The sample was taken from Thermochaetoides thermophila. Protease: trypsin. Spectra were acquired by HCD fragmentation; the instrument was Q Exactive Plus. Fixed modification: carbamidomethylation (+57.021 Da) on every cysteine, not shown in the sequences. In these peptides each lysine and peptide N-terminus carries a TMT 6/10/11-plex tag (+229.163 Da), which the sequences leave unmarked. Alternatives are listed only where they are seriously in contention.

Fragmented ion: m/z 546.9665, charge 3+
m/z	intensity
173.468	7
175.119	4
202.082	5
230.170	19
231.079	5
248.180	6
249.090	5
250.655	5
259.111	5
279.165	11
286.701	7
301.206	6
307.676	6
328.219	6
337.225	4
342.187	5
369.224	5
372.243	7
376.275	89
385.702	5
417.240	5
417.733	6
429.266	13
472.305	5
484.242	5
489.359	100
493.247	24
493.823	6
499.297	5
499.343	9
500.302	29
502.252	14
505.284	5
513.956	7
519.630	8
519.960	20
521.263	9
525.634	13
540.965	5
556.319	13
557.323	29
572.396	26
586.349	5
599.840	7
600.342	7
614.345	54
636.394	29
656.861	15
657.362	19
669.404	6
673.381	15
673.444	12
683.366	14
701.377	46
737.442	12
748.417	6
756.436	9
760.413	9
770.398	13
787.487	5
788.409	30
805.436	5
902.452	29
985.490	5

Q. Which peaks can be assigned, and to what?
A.
376.275,y1 +K
489.359,y2 +L
636.394,y3 +M(ox)
737.442,y4 +T
369.224,y4²⁺
301.206,b1 +A
372.243,b2 +A
429.266,b3 +G
500.302,b4 +A
557.323,b5 +G
614.345,b6 +G
701.377,b7 +S
788.409,b8 +S
902.452,b9 +N
572.396,y3-CH4SO
673.444,y4-CH4SO
337.225,y4-CH4SO²⁺
787.487,y5-CH4SO
417.240,y5-H2O²⁺
417.733,y5-NH3²⁺
683.366,b7-H2O
770.398,b8-H2O
985.490,b10-H2O
472.305,a4
586.349,a6
673.381,a7
760.413,a8
525.634,parent-CH4SO³⁺
540.965,parent-H2O³⁺
202.082,internal SN
231.079,internal TM(ox)-H2O
249.090,internal TM(ox)
230.170,intact tag

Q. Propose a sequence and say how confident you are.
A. AAGAGGSSNTM(ox)LK
Match probability: 99%

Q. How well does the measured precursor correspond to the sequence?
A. Calculated m/z 546.9677 implies an error of -2.2 ppm.

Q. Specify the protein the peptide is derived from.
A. Uncharacterized protein (CTHT_0056870, G0SCD9, Chaetomium thermophilum), residues 70 to 82.

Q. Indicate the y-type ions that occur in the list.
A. y1, y2, y3 and y4.

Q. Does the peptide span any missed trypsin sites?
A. Missed cleavages: none.